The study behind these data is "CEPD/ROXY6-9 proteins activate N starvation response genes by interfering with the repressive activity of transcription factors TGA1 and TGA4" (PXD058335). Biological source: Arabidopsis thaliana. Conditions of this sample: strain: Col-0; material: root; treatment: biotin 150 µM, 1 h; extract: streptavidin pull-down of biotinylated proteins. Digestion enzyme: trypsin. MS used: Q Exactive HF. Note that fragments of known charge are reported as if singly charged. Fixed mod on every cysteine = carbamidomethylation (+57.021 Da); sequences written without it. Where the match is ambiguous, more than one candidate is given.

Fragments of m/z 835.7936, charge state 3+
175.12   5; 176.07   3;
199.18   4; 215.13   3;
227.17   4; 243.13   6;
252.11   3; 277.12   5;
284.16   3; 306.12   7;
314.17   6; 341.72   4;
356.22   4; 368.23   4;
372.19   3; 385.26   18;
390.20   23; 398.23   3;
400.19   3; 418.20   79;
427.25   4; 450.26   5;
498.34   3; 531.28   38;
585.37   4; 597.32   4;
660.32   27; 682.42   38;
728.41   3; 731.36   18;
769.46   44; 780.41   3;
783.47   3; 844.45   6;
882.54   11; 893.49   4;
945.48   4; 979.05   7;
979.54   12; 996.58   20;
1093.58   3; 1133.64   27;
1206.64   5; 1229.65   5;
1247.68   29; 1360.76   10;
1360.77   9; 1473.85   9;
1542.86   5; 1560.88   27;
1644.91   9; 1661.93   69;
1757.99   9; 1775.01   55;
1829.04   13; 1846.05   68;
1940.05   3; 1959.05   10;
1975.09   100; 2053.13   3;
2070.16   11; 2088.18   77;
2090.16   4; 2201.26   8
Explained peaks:
ion	m/z
y1	175.12
b1	176.07
internal-IL-CO	199.18
internal-IL	227.17
internal-EI	243.13
internal-NH	252.11
a2	277.12
internal-LEA	314.17
y6^2	341.72
internal-EIL	356.22
y3-NH3	368.23
y3	385.26
a3	390.20
b3-H2O	400.19
b3	418.20
internal-ILEA	427.25
y4	498.34
b4	531.28
y5	585.37
b5	660.32
y6	682.42
b6	731.36
y7	769.46
b7	844.45
y8	882.54
y18-H2O^2	979.05
y18-H2O^2 iso1	979.54
y9	996.58
y10	1133.64
y11	1247.68
y12	1360.77
y13	1473.85
y14-H2O	1542.86
y14	1560.88
y15-NH3	1644.91
y15	1661.93
y16-NH3	1757.99
y16	1775.01
y17-NH3	1829.04
y17	1846.05
y18	1975.09
y19-H2O	2070.16
y19	2088.18
y20	2201.26
Proposed sequence: (+27.99)-FEILEAITSLLNHNISPSLPLR 0.85
PTMs: formylation on the N-terminus
Formula: C114H185N29O34
Calculated monoisotopic mass: 2504.3639 Da
Error: -2.0 ppm
Share of listed intensity explained: 91%
Cleavages seen: 20 of 21
Order not shown by the fragments: P20-L21